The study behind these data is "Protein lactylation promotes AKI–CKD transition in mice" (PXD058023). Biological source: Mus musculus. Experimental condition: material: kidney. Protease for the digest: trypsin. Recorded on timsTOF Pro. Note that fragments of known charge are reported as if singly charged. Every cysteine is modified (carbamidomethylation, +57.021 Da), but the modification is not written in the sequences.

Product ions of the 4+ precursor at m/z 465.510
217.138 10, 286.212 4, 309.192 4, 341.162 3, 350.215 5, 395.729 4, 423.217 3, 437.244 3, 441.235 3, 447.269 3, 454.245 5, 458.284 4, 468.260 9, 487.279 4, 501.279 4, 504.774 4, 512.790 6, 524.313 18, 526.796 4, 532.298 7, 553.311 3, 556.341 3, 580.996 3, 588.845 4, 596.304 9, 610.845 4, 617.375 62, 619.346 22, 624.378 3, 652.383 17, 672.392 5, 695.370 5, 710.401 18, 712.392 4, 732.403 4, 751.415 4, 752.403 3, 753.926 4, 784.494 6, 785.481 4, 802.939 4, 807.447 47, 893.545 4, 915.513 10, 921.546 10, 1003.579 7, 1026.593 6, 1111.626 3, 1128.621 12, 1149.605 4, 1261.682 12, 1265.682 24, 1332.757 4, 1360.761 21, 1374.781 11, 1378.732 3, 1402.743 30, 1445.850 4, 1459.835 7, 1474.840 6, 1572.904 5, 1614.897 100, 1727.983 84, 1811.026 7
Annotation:
- y5, 524.313
- y6 +W, 710.401
- y7 +P, 807.447
- y10 +LAH, 1128.621
- y11 +H, 1265.682
- y12 +H, 1402.743
- y12+++, 468.260
- y13++ +V, 751.415
- y13+++, 501.279
- y14 +L, 1614.897
- y15 +I, 1727.983
- b8, 915.513
- b9++ +H, 526.796
- b14++, 802.939
- a2, 217.138
- internal PWG, 341.162
- internal LVH, 350.215
- internal PWGL, 454.245
- internal LVHH, 487.279
- internal PWGLV, 553.311
- internal PWGLVV, 652.383
Candidate: MILVHHLAHPWGLVVH (confidence 99%)
Theoretical neutral mass: 1858.0188 Da; Matched intensity: 58%; Protein: Low-density lipoprotein receptor-related protein 2 (Lrp2, A2ARV4); Location: 1955-1970; Precursor neutral mass: 1858.011 Da; Termini: one end was not made by the enzyme